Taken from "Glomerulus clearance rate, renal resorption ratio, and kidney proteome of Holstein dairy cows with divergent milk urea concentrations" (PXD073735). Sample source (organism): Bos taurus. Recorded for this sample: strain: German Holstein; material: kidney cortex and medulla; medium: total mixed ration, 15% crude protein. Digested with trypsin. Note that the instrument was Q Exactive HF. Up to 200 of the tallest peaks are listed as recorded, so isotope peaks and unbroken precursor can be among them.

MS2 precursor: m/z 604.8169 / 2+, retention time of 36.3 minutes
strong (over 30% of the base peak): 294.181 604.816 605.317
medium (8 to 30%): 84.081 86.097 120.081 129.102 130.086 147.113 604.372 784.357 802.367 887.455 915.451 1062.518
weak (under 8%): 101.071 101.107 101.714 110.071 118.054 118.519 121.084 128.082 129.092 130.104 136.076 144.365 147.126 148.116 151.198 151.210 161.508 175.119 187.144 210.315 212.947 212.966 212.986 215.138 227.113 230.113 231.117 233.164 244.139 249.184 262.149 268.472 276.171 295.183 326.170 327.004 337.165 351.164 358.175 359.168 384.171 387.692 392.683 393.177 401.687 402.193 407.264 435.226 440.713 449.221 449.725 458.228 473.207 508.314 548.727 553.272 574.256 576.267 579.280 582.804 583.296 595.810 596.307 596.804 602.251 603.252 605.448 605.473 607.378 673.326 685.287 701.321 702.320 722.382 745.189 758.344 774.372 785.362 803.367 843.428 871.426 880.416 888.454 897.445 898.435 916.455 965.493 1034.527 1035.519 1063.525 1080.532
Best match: SRDNEVTLFK
Estimated confidence: 99%
Could also be: none close
Mods: none
Chemical formula: C52H85N15O18
Monoisotopic mass: 1207.6197 Da
Precursor mass error: -0.4 ppm
Explained intensity: 88%
Bond coverage: 8 of 9
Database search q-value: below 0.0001
Source protein: Flavin-containing monooxygenase 3 (FMO3, Q8HYJ9)
Location: 345-354
Organism: Bos taurus
Observed mass: 1207.619 Da
Order taken from the database: S1-R2
Peaks accounted for:
ion	m/z
immonium K-NH3	84.081
immonium L/I	86.097
immonium K	101.107
immonium F	120.081
immonium F+i	121.084
y1-H2O	129.102
y1-NH3	130.086
y1-H2O+i	130.104
y1	147.113
y1+i	148.116
int. TL-CO	187.144
int. TL	215.138
b2-NH3	227.113
b2	244.139
y2-H2O	276.171
y2	294.181
y2+i	295.183
b6(2+)	351.164
b3	359.168
b7-H2O(2+)	392.683
b7-NH3(2+)	393.177
b7(2+)	401.687
y3	407.264
b8-H2O(2+)	449.221
b8-H2O(2+)+i	449.725
b8(2+)	458.228
b4	473.207
y4	508.314
a5	574.256
precursor-H2O(2+)	595.810
precursor-H2O(2+)+i	596.307
precursor-H2O(2+)+2i	596.804
b5	602.251
b5+i	603.252
precursor(2+)	604.816
precursor(2+)+i	605.317
y5	607.378
a6	673.326
b6	701.321
b6+i	702.320
a7	774.372
b7-H2O	784.357
b7-H2O+i	785.362
b7	802.367
b7+i	803.367
a8	887.455
a8+i	888.454
b8-H2O	897.445
b8	915.451
b8+i	916.455
y8	965.493
a9	1034.527
b9	1062.518
b9+i	1063.525